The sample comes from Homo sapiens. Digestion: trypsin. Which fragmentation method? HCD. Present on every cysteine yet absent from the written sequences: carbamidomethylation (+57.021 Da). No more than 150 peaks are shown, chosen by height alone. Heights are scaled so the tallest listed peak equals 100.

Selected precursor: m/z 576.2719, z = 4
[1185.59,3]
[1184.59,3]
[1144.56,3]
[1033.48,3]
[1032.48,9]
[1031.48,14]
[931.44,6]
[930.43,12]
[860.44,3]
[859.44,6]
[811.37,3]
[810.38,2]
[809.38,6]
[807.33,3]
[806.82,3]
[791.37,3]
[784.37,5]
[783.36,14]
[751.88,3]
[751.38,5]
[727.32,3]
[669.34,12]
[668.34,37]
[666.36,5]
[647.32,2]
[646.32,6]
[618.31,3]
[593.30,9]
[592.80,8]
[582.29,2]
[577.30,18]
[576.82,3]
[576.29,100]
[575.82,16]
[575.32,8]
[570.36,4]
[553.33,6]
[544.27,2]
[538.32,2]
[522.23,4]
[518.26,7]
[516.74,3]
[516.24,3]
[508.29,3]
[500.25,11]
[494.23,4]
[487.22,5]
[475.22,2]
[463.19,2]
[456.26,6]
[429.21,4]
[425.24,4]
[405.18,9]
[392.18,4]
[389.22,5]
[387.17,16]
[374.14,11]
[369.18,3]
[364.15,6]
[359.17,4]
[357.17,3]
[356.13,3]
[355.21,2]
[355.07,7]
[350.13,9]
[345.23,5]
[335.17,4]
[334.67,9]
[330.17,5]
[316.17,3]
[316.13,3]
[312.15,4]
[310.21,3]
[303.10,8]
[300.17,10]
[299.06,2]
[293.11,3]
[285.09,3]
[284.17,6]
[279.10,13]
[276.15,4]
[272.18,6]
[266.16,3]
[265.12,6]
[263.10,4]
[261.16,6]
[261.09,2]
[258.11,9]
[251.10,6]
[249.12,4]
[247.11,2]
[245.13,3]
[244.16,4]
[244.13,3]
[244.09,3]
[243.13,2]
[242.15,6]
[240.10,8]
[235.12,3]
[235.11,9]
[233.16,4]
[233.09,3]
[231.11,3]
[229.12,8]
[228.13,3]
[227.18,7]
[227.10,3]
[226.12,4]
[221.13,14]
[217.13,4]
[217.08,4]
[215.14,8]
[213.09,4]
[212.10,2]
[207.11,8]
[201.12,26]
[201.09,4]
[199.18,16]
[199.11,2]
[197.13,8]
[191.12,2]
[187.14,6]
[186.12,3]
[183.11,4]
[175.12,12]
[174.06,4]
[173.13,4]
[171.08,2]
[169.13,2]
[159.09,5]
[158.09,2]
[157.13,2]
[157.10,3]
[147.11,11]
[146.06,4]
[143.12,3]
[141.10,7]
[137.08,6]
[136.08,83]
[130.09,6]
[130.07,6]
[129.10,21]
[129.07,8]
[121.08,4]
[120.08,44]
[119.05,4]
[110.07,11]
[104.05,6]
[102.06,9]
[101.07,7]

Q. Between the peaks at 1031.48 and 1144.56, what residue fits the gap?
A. The separation is 113.08, consistent with leucine or isoleucine (L/I) at residue mass 113.08.

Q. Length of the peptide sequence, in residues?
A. It has 19 residues.

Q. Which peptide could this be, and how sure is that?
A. EQFLQYAYDITFDPDTAHK
Confidence in the match: very high
Other contenders: none in contention

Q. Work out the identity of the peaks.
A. immonium Q = 101.07, a1 = 102.06, immonium H = 110.07, immonium F = 120.08, immonium F 13C = 121.08, y1-18 = 129.10, y1-17 = 130.09, immonium Y = 136.08, immonium Y 13C = 137.08, y1 = 147.11, internal IT-28 = 187.14, internal IT-18 = 197.13, internal DI-28 = 201.12, internal YA-28 = 207.11, internal DP = 213.09, internal IT = 215.14, internal DT = 217.08, internal TF-28 = 221.13, internal DI = 229.12, internal TF-18 = 231.11, internal FL-28 = 233.16, internal YA = 235.11, b2-18 = 240.10, internal LQ = 242.15, internal TF = 249.12, internal YD-28 = 251.10, b2 = 258.11, internal FL = 261.16, internal FD = 263.10, y2-18 = 266.16, internal YD = 279.10, y2 = 284.17, internal DIT-18 = 312.15, internal DIT = 330.17, y6(2+) = 334.67, y6(2+) 13C = 335.17, internal AYD = 350.13, y3 = 355.21, internal TFD = 364.15, b3-18 = 387.17, internal QFL = 389.22, y7(2+) = 392.18, b3 = 405.18, y4 = 456.26, b4-18 = 500.25, y9(2+) = 516.24, y9(2+) 13C = 516.74, b4 = 518.26, internal PDTAH = 522.23, b5 = 646.32, b5 13C = 647.32, y6 = 668.34, y6 13C = 669.34, y7 = 783.36, y7 13C = 784.37, b6-18 = 791.37, b6 = 809.38, y8 = 930.43, y8 13C = 931.44, y9 = 1031.48, y9 13C = 1032.48, y9 13C2 = 1033.48, y10 = 1144.56

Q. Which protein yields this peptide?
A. Tripartite motif-containing protein 16 (TRIM16, O95361), residues 366 to 384.

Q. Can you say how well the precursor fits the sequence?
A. The m/z calculates to 576.2720, so the error is -0.2 ppm.

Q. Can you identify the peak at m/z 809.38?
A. Identity of m/z 809.38: b6 - the first 6 residues (EQFLQY), charge 1+.

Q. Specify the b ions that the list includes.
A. b2, b3, b4, b5 and b6.